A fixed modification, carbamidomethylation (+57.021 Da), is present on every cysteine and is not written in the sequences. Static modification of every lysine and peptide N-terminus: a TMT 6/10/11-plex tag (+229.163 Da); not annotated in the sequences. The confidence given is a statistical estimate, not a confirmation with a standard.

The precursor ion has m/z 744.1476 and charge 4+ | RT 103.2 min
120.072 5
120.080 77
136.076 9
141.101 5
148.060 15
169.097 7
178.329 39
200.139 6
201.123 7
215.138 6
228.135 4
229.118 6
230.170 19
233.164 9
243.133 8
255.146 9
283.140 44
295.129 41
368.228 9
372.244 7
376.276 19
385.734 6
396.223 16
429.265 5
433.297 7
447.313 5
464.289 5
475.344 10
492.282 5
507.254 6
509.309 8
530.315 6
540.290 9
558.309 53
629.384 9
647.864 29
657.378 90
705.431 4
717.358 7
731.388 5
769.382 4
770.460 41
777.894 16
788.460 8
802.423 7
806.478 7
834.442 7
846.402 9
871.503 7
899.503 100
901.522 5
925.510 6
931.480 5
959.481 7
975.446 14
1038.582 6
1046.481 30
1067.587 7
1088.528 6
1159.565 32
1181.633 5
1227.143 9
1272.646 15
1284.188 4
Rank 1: AAGEVLEPANLLAEEKDEDLLFE (prob. 0.99)
Mods: only the fixed ones; Formula: C127[13C]8H215N27[15N]2O45; Intensity explained: 63%; Cleavages seen: 11 of 22; Species: Homo sapiens; Measured neutral mass: 2972.561 Da; Stretches of unproven order: A1-A2, P8-A9, L11-D19
Peak identities:
120.072 5 ?
120.080 77 immonium F
136.076 9 ?
141.101 5 internal PA-CO
148.060 15 y1
169.097 7 internal PA
178.329 39 ?
200.139 6 internal NL-CO
201.123 7 internal EV-CO
215.138 6 internal LE-CO
228.135 4 internal NL
229.118 6 internal EV
230.170 19 whole tag
233.164 9 ?
243.133 8 internal LE
255.146 9 ?
283.140 44 internal PAN
295.129 41 y2
368.228 9 ?
372.244 7 b2
376.276 19 ?
385.734 6 ?
396.223 16 internal PANL
429.265 5 b3
433.297 7 ?
447.313 5 ?
464.289 5 ?
475.344 10 ?
492.282 5 ?
507.254 6 ?
509.309 8 internal PANLL
530.315 6 a4
540.290 9 ?
558.309 53 b4
629.384 9 a5
647.864 29 ?
657.378 90 b5
705.431 4 ?
717.358 7 internal KDED
731.388 5 ?
769.382 4 ?
770.460 41 b6
777.894 16 ?
788.460 8 ?
802.423 7 ?
806.478 7 ?
834.442 7 ?
846.402 9 ?
871.503 7 a7
899.503 100 b7
901.522 5 ?
925.510 6 ?
931.480 5 ?
959.481 7 ?
975.446 14 ?
1038.582 6 b16-H2O++
1046.481 30 ?
1067.587 7 b9
1088.528 6 ?
1159.565 32 ?
1181.633 5 b10
1227.143 9 b19++
1272.646 15 ?
1284.188 4 ?

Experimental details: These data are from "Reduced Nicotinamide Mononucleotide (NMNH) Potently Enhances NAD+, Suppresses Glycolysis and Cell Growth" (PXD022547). The material is from Homo sapiens. Conditions of this sample: material: cultured cells. Digestion: trypsin. The fragmentation method was HCD, and the measurements were made on Orbitrap Fusion Lumos.